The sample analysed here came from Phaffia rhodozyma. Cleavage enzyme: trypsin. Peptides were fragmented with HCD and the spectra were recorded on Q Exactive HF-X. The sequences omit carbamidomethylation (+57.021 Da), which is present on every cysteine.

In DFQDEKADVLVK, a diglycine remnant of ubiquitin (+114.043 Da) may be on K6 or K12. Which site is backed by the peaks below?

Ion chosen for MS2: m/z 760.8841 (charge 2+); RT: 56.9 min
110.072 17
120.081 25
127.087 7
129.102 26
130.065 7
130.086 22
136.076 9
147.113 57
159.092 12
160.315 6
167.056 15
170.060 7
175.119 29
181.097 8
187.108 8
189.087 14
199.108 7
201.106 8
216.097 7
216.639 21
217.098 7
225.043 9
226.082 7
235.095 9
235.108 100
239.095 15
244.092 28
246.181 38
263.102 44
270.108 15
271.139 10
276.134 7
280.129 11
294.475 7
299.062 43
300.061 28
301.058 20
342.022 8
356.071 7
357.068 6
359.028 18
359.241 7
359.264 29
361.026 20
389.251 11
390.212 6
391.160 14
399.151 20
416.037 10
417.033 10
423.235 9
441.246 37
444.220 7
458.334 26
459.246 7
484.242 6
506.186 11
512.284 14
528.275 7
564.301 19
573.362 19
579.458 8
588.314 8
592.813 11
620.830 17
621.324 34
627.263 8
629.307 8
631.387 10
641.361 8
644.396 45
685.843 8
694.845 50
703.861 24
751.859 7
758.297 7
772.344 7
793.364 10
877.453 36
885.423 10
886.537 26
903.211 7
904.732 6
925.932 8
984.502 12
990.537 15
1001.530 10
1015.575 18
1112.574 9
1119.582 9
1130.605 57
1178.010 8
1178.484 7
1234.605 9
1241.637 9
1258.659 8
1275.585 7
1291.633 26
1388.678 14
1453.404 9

The modification is on K6: DFQDEK[GG]ADVLVK. Placement on K6 fits y1 at 147.113, y2 at 246.181 and y6 at 644.396; placement on K12 does not.

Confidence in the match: 0.99
Explained peaks:
y1 +K 147.113
y2 +V 246.181
y3 +L 359.264
y4 +V 458.334
y5 +D 573.362
y6 +A 644.396
y7 +K[GG] 886.537
y8 +E 1015.575
y9 +D 1130.605
y10 +Q 1258.659
b2 +DF 263.102
b3 +Q 391.160
b4 +D 506.186
b10 1275.585
y1-H2O 129.102
y1-NH3 130.086
y10-NH3 1241.637
y10-H2O 2+ 620.830
y10-NH3 2+ 621.324
a2 235.108
internal-QD-CO 216.097
internal-QD 244.092
internal-FQ 276.134
internal-K[GG]ADV 528.275
immonium F 120.081